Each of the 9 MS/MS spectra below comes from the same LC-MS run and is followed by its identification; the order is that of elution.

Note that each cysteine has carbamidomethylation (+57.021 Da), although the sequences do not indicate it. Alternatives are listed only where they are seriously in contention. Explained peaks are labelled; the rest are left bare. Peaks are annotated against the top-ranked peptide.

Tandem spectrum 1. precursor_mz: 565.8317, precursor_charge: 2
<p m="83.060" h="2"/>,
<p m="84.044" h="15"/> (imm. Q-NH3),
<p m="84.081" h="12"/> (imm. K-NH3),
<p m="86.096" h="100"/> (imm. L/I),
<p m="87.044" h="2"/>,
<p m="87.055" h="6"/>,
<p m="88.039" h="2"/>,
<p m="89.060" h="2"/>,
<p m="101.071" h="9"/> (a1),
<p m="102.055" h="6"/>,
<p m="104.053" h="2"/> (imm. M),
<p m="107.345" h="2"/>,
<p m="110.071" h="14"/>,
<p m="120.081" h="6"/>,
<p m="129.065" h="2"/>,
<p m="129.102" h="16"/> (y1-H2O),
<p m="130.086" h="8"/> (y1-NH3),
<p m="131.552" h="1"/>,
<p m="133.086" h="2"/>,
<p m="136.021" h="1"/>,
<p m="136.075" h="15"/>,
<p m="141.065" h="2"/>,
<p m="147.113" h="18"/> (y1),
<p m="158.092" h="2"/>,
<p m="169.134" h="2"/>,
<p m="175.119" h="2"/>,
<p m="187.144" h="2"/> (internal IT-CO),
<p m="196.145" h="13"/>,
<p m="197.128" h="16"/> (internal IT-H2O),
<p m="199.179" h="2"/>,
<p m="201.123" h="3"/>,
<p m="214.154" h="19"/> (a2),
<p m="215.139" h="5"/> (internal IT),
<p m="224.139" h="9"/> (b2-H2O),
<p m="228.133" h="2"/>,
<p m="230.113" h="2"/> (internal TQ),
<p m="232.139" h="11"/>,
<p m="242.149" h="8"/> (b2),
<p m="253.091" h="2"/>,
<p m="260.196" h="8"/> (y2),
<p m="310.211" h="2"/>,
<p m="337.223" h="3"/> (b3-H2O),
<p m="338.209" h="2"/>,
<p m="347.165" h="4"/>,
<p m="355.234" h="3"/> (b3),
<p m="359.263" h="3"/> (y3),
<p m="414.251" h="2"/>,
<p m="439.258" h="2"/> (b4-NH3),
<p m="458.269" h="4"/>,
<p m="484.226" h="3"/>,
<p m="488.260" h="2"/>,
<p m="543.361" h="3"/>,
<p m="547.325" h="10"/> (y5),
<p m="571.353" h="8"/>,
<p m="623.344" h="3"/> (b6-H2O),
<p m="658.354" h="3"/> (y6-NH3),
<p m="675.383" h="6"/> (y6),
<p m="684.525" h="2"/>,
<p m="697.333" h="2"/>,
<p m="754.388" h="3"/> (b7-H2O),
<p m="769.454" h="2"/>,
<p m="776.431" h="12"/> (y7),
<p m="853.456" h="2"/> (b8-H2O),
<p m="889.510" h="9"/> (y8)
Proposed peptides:
1) QLITQGMVLK (prob. 99%)
Modifications: none
Mass error: -3.6 ppm
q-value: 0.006
Taxon: Helicobacter pylori
Measured neutral mass: 1129.649 Da
Order taken from the database: Q1-L2, G6-M7

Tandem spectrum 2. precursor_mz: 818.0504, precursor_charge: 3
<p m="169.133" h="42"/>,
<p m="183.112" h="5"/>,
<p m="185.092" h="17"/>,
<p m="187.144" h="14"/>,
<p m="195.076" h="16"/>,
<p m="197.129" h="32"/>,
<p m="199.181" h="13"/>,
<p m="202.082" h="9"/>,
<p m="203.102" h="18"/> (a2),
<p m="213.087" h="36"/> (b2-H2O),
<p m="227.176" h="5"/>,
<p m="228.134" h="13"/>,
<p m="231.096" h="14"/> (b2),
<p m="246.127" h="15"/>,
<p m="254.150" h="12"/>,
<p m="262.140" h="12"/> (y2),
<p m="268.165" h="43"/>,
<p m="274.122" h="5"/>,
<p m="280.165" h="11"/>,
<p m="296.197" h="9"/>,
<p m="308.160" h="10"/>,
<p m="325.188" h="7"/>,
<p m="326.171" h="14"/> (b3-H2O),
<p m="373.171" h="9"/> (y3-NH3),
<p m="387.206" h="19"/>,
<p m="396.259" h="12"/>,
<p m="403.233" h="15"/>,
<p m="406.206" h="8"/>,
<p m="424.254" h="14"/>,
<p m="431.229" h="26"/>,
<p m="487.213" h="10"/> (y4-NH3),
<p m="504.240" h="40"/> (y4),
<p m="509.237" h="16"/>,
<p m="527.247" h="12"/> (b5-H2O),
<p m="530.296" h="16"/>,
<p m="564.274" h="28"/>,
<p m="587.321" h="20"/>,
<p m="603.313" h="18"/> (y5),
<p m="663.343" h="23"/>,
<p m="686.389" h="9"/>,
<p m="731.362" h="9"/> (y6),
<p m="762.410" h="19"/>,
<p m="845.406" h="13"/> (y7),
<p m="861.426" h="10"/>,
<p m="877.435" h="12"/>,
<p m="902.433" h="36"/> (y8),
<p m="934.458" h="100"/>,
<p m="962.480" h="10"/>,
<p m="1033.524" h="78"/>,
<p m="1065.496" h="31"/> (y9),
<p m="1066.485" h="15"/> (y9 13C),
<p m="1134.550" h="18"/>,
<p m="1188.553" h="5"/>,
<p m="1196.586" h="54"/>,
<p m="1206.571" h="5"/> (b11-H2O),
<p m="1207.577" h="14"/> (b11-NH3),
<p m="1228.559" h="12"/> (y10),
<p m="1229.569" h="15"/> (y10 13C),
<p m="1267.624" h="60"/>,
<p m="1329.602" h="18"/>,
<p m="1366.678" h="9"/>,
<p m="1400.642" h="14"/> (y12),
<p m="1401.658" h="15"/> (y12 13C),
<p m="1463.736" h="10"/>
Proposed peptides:
1) ETLNSLEQHTAYYGNQVNQDK (prob. 99%)
Modifications: none
Mass error: -0.4 ppm
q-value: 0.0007
Measured neutral mass: 2451.129 Da
Order taken from the database: E1-T2, L3-H9, T10-A11, N18-Q19, D20-K21

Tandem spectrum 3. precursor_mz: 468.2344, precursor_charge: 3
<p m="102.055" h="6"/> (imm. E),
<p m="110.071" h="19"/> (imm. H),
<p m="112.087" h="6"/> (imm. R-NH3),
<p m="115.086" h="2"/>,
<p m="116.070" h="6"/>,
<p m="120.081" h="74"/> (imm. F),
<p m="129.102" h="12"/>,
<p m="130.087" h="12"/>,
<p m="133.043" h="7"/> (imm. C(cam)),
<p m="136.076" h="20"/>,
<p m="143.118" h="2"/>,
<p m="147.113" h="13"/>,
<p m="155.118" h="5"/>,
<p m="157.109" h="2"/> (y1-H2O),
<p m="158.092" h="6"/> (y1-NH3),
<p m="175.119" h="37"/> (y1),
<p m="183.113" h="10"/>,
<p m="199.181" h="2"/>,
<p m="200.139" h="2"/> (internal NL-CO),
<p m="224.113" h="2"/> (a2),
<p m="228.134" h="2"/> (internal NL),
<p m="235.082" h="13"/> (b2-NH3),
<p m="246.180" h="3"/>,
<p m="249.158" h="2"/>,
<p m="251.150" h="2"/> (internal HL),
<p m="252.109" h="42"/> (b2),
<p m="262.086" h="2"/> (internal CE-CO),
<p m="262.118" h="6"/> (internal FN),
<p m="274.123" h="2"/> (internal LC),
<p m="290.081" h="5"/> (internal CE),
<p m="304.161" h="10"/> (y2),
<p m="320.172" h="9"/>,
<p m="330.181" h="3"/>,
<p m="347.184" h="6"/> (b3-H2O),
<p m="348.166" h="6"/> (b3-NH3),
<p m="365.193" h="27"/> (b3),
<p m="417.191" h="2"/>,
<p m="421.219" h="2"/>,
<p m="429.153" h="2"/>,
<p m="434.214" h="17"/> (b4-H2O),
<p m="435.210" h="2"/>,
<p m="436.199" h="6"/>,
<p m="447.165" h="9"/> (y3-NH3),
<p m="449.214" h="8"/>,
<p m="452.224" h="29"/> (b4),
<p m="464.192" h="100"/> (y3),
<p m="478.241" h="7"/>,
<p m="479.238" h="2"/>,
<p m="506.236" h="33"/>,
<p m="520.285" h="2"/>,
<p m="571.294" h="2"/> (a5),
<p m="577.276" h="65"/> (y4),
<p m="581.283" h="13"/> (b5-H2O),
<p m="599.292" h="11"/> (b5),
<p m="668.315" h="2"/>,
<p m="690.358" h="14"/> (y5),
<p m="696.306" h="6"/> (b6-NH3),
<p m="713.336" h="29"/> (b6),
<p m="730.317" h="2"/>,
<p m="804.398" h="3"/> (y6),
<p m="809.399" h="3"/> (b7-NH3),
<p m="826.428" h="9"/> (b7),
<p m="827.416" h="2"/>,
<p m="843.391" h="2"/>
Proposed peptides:
1) NHLSFNLLCER (prob. 99%)
Modifications: only the fixed ones
Mass error: -0.7 ppm
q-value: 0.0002
Measured neutral mass: 1401.681 Da
Order taken from the database: N1-H2

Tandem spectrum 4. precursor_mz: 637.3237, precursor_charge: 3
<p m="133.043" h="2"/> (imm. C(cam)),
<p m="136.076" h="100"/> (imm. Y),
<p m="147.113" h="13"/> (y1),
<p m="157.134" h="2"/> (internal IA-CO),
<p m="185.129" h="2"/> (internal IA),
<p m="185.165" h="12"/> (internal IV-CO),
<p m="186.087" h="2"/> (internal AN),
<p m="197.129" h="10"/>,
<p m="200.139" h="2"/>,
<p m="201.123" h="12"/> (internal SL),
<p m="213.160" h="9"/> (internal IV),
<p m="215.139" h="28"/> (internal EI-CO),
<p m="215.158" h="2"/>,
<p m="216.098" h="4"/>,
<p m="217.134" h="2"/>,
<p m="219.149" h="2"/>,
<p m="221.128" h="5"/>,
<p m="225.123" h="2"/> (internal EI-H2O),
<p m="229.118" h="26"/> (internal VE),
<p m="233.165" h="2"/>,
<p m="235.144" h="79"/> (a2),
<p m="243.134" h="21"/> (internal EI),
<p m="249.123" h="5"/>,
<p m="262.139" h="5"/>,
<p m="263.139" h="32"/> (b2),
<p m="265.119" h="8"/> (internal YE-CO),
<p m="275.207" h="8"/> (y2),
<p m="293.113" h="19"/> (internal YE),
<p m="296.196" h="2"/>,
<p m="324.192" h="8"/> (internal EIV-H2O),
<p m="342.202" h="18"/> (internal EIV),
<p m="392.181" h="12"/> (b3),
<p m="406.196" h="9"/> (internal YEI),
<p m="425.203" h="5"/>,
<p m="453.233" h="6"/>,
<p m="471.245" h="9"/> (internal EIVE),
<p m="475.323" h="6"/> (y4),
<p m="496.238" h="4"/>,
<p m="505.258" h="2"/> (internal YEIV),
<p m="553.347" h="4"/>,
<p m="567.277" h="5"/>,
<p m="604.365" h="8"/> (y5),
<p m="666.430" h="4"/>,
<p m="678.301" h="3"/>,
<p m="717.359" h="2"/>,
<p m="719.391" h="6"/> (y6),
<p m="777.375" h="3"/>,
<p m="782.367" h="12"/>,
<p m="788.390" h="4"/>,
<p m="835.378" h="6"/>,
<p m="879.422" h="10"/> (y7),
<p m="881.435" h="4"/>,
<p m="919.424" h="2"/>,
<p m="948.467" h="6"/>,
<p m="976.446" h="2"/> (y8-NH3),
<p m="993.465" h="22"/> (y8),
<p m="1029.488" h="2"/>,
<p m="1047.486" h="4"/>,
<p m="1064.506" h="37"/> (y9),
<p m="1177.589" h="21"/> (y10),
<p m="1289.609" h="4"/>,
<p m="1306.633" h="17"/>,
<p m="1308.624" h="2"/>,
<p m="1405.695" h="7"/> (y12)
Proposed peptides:
1) VYEIVEIANCDESLKK (prob. 99%)
Modifications: only the fixed ones
Mass error: -0.5 ppm
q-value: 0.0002
Measured neutral mass: 1908.949 Da
Order taken from the database: V1-Y2, V5-E6, S13-L14

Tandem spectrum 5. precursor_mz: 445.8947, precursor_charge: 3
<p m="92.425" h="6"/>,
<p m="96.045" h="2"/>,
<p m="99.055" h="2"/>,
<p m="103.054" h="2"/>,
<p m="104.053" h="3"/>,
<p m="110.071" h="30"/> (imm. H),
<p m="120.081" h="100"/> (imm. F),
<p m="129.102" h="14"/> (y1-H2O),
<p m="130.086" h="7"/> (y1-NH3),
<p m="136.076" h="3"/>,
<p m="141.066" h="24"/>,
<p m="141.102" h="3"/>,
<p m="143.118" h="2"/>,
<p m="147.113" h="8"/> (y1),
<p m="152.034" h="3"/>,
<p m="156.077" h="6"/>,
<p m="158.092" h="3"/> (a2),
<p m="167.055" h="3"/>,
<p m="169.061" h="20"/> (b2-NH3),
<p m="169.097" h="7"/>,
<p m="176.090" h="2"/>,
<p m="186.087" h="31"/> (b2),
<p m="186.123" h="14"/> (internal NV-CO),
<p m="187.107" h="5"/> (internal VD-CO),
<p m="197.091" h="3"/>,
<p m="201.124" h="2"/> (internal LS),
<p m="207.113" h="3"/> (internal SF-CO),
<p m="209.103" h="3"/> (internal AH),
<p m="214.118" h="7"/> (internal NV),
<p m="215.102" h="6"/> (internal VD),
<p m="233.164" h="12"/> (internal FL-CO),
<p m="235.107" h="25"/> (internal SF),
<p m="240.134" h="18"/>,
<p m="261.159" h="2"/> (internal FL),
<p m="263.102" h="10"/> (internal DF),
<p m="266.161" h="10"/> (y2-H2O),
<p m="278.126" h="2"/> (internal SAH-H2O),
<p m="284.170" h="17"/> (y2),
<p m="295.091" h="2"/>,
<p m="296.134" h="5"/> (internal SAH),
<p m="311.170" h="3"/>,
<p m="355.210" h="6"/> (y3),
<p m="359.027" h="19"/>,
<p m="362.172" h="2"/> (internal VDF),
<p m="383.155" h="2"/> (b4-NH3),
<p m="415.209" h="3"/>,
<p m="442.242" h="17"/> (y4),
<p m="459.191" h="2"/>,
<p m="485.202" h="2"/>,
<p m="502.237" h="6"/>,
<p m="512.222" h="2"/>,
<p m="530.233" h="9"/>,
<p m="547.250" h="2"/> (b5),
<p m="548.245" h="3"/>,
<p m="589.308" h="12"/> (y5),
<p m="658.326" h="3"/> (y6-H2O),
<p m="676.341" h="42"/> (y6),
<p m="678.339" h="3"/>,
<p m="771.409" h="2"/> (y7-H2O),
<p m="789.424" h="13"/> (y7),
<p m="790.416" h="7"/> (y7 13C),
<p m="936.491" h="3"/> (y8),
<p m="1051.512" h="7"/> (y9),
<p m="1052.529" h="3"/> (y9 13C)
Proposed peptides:
1) ANVDFLSFSAHK (prob. 99%)
Modifications: none
Mass error: +0.3 ppm
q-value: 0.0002
Taxon: Helicobacter pylori
Measured neutral mass: 1334.662 Da
Order taken from the database: A1-N2

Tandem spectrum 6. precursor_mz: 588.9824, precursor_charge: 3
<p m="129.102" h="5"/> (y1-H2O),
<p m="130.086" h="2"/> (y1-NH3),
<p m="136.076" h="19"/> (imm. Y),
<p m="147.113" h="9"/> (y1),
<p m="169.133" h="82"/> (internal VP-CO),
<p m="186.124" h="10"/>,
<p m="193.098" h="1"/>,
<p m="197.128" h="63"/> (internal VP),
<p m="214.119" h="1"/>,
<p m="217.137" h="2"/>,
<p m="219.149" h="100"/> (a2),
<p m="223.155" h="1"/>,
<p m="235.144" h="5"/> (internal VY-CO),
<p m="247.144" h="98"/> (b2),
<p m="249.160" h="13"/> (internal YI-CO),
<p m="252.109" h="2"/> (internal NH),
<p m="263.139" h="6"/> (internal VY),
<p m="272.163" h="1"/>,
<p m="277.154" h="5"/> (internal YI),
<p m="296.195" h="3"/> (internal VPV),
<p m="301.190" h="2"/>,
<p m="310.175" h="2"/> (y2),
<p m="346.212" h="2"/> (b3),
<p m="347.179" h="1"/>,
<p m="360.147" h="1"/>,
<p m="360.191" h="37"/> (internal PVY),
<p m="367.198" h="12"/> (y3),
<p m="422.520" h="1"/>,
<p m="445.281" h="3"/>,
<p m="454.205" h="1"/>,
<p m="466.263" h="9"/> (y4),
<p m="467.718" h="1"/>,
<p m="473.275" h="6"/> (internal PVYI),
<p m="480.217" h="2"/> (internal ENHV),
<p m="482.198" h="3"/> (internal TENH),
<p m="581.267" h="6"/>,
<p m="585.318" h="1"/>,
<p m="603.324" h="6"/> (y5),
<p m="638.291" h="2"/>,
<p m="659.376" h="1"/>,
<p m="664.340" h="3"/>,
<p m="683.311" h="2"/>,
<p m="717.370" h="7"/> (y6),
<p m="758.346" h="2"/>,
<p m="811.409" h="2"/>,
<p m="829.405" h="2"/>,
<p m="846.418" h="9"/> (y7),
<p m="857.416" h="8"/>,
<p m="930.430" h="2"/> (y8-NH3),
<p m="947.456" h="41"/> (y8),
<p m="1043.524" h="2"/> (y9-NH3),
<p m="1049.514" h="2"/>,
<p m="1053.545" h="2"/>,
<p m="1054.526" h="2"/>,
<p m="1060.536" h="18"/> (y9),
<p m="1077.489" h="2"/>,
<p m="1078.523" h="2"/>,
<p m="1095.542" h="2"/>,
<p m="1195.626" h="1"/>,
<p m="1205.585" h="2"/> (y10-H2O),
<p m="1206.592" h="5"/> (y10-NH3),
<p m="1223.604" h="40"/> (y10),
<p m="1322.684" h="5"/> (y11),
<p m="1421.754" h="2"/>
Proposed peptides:
1) VFVPVYITENHVGYK (prob. 99%)
Modifications: none
Mass error: +0.4 ppm
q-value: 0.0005
Taxon: Helicobacter pylori
Measured neutral mass: 1763.925 Da
Order taken from the database: V1-F2

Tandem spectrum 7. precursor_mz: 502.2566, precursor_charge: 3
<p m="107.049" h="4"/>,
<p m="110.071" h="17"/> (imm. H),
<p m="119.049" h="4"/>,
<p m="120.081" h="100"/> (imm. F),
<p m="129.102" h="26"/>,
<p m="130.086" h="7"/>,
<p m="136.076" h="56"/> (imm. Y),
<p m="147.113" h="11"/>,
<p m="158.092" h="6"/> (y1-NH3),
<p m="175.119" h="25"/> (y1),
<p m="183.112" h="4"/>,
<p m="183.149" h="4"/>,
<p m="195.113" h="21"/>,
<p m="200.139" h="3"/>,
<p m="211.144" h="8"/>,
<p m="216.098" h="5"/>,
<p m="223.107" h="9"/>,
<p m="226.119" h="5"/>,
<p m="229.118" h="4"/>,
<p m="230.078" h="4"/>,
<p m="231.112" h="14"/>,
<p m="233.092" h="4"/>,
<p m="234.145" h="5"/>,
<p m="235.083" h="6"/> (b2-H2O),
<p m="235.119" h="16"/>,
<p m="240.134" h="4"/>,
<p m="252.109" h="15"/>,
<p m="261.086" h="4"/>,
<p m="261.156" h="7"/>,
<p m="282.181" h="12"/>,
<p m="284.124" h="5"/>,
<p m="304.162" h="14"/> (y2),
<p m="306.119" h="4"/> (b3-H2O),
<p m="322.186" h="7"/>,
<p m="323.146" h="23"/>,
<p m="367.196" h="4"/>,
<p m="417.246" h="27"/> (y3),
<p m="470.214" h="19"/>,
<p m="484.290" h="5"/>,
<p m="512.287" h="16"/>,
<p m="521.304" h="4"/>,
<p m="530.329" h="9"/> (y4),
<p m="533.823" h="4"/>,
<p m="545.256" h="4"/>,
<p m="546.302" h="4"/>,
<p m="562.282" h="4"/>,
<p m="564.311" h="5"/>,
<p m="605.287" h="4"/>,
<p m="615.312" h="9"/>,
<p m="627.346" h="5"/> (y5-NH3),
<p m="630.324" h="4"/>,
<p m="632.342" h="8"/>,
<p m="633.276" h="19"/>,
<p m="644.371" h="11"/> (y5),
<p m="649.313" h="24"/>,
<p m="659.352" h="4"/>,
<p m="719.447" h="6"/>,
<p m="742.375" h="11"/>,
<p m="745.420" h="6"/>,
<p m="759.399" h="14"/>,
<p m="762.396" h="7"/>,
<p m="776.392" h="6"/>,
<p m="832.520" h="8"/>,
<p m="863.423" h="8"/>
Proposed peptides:
1) DHAFYLNNLIER (prob. 90%)
Modifications: none
Mass error: +0.6 ppm
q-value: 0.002
Measured neutral mass: 1503.748 Da
Order taken from the database: D1-N7

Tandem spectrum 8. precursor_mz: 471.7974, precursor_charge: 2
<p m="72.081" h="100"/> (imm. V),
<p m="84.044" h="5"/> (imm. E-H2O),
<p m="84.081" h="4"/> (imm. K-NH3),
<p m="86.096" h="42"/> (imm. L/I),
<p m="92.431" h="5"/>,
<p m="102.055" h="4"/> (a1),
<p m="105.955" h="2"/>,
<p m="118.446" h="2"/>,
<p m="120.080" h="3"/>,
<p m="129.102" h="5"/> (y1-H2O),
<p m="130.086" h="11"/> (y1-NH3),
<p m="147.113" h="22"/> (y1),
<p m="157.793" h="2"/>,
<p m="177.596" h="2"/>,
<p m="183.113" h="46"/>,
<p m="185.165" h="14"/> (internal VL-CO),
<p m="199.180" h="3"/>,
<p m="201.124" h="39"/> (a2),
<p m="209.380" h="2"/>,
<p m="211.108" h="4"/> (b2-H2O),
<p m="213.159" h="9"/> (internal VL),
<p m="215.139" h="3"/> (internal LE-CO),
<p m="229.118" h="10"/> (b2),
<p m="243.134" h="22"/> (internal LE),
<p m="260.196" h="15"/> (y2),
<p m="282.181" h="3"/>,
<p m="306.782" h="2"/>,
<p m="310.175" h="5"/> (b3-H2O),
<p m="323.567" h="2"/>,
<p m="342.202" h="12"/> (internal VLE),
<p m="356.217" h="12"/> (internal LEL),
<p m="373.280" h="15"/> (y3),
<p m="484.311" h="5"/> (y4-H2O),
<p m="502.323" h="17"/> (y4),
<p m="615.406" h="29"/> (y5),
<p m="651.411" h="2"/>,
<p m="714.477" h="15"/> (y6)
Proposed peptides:
1) EVVLELLK (prob. 99%)
Modifications: none
Mass error: +0.5 ppm
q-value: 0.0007
Taxon: Helicobacter pylori
Measured neutral mass: 941.580 Da
Order taken from the database: E1-V2

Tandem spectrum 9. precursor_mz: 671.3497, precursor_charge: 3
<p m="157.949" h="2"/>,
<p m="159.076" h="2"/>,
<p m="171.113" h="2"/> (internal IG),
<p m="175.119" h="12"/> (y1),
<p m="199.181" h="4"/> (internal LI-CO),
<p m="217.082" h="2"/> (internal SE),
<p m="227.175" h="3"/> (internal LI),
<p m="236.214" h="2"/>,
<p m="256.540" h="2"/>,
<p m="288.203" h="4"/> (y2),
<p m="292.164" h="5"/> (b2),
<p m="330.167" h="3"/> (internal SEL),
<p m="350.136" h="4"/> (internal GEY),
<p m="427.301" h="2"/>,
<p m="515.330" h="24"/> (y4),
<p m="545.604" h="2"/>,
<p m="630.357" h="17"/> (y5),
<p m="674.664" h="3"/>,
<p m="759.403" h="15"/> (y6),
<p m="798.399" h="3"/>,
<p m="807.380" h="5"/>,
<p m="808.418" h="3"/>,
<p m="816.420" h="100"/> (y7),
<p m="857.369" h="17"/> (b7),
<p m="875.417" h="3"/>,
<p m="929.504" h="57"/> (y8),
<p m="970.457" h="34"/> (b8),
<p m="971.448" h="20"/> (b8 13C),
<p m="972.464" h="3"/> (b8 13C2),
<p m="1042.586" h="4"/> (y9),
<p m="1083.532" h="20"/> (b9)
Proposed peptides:
1) YKGEYSELIIGEDNLIR (prob. 99%)
Modifications: none
Mass error: +0.5 ppm
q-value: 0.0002
Taxon: Helicobacter pylori
Measured neutral mass: 2011.027 Da
Order taken from the database: Y1-K2, G3-E7, N14-L15

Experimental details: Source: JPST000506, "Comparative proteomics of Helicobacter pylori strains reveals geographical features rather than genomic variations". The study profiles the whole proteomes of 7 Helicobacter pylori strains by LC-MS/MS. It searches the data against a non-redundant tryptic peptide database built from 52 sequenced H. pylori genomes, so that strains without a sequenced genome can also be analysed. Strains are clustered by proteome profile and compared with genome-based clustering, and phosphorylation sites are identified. The sample: organism: Helicobacter pylori. The protease used was trypsin.